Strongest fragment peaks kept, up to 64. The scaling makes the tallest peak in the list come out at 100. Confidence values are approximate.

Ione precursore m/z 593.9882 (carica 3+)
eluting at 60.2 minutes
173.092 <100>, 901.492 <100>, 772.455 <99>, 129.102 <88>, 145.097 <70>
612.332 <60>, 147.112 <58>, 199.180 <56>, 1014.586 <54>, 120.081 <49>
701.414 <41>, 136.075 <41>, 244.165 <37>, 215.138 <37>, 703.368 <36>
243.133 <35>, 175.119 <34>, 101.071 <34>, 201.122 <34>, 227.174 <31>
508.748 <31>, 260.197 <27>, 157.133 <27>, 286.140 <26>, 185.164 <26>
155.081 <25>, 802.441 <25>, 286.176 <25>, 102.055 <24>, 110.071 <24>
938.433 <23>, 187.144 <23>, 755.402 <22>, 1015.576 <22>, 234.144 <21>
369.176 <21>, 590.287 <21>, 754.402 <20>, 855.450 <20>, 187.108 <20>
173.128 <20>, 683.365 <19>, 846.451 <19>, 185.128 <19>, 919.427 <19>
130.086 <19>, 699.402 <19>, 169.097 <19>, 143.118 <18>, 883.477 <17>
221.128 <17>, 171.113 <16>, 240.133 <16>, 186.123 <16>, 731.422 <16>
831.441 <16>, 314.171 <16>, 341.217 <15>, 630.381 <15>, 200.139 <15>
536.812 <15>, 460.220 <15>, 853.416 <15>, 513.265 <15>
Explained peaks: 147.112 y1 +K, 244.165 y2 +P, 187.108 y3^2+ +E, 683.365 y7, 754.402 y8 +A, 855.450 y9 +T, 227.174 b2 +LL, 341.217 b3 +N, 612.332 b6 +VDG, 129.102 y1-H2O, 130.086 y1-NH3, 199.180 a2, 102.055 imm E
Shortlist:
1. LLNVDGELATAAPAAEPK: secure, 99%
Explained intensity: 24%
Bonds covered: 9 of 17
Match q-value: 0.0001
Taxon: Vibrio cholerae

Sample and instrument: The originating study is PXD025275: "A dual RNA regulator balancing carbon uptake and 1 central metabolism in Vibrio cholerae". The sample originates from Vibrio cholerae O1 biovar El Tor str. N16961. Anti-FLAG co-immunoprecipitation from mid-log LB cultures; SP3 cleanup, reduction, alkylation, trypsin digestion; nanoLC on Acclaim PepMap C18 (50 cm) coupled to Q Exactive Plus; Proteome Discoverer SequestHT search. Sample conditions: material: cell lysate immunoprecipitate; genotype: wild type with SPA-tagged vcdP over-expression plasmid; treatment: anti-FLAG pull-down; medium: LB; time: mid-log phase. The peptides come from proteins digested with trypsin. Data were collected with HCD fragmentation on Q Exactive Plus.